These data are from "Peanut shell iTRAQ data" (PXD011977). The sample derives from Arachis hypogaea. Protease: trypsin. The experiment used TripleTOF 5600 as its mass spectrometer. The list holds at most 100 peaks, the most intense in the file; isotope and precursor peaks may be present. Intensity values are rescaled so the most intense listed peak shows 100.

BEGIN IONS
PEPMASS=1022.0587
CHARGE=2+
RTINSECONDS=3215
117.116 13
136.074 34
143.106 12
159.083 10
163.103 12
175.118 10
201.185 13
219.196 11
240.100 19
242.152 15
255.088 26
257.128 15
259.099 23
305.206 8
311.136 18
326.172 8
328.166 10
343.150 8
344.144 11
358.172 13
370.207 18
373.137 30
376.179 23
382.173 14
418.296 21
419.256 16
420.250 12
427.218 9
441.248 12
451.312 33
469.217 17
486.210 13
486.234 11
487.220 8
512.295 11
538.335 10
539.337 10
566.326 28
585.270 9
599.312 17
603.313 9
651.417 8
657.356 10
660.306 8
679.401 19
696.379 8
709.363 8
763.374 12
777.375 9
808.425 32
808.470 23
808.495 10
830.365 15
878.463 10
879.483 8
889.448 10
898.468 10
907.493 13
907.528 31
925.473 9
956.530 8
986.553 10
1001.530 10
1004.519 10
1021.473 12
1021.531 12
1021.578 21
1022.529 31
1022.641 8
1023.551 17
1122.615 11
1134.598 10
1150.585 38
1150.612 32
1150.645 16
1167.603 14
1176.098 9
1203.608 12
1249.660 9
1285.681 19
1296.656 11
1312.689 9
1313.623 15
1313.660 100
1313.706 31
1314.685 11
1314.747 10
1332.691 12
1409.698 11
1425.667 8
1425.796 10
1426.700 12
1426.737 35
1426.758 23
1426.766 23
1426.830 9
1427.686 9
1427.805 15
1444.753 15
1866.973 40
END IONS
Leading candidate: [+304.2054]-NFLEVDQYIIQQAAS (uncertain); alternatively [+304.2054]-NFLEVDQYLIQQAAS (uncertain)
Measured neutral mass: 2042.103 Da
Marked peaks (best match):
376.18: y4
419.26: b1
566.33: b2
679.40: b3
907.53: b5
1150.61: b7
1313.66: b8
1426.76: b9
1866.97: b13
358.17: y4-H2O
486.23: y5-H2O
487.22: y5-NH3
599.31: y6-H2O
1004.52: b6-H2O
1296.66: b8-NH3
1409.70: b9-NH3
538.34: a2
651.42: a3
1122.62: a7
1285.68: a8
344.14: int EVD
370.21: int IQQ
441.25: int IQQA
136.07: immonium Y
117.12: reporter ion